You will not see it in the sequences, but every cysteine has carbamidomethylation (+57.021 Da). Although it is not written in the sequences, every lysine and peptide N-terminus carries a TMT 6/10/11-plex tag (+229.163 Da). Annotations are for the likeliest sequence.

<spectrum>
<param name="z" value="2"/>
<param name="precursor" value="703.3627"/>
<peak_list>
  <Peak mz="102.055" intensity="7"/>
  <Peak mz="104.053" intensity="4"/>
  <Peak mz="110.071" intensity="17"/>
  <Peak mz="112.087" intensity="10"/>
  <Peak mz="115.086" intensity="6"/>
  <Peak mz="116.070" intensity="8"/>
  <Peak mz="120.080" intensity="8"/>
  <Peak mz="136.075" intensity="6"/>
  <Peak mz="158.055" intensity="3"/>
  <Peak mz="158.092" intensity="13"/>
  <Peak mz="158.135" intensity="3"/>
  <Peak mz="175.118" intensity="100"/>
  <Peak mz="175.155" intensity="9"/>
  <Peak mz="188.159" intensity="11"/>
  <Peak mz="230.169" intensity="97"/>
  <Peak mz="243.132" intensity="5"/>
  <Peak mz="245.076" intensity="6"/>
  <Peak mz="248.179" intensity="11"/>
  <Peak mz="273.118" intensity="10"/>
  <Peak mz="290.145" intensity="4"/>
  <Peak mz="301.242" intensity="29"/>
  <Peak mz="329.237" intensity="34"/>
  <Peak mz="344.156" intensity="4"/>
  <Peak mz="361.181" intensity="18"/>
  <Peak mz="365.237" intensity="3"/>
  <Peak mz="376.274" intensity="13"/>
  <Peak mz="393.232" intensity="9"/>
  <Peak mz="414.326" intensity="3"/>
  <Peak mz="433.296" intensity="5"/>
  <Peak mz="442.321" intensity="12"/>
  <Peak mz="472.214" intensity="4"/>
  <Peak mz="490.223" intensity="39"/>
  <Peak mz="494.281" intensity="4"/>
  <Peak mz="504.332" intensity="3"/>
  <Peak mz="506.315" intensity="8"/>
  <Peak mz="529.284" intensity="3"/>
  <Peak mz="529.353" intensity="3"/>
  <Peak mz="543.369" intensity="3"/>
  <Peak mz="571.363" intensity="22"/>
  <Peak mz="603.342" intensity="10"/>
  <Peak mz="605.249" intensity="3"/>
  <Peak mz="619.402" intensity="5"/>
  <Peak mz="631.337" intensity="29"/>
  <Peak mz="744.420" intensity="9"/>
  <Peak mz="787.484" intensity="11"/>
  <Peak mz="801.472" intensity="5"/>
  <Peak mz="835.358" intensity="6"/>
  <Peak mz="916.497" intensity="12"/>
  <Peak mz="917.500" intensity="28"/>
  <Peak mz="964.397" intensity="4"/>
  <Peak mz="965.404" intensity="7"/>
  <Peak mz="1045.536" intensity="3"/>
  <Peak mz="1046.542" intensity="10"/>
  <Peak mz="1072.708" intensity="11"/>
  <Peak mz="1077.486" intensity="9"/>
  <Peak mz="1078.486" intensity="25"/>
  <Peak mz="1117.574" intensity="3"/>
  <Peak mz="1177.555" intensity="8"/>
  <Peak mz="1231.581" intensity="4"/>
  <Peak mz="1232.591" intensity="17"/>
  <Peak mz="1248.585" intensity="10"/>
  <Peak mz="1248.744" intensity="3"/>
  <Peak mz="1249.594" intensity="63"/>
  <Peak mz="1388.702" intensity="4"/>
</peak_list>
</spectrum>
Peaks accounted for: 102.055 immonium E, 104.053 immonium M, 112.087 immonium R-17, 158.092 y1-17, 175.118 y1, 230.169 cleaved tag, 273.118 y2-17, 290.145 y2, 301.242 a1, 329.237 b1, 344.156 y3-17, 361.181 y3, 414.326 a2, 442.321 b2, 472.214 y4-18, 490.223 y4, 543.369 a3, 571.363 b3, 605.249 y5, 801.472 b5, 835.358 y7, 916.497 b6, 964.397 y8, 1045.536 b7, 1077.486 y9
First choice: VLEMVDEADR
Probability correct: 0.99
Modified residues: only the fixed ones
Formula: C56[13C]4H101N14[15N]O21S
Mass error: -0.9 ppm
Share of listed intensity explained: 53%
Bonds covered: 8 of 9
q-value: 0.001
From protein: Uncharacterized protein (NEMVEDRAFT_v1g239814, A7RPN4)
Protein positions: 155-164
Residues whose order the peaks leave open: M4-V5

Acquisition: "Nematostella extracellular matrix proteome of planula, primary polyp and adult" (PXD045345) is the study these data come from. The sample analysed here came from Nematostella vectensis. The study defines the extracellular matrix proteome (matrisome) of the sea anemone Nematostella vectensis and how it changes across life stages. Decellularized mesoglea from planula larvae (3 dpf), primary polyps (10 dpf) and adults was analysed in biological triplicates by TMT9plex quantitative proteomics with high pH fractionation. Protein digestion was performed with trypsin. For these measurements the instrument was Q Exactive.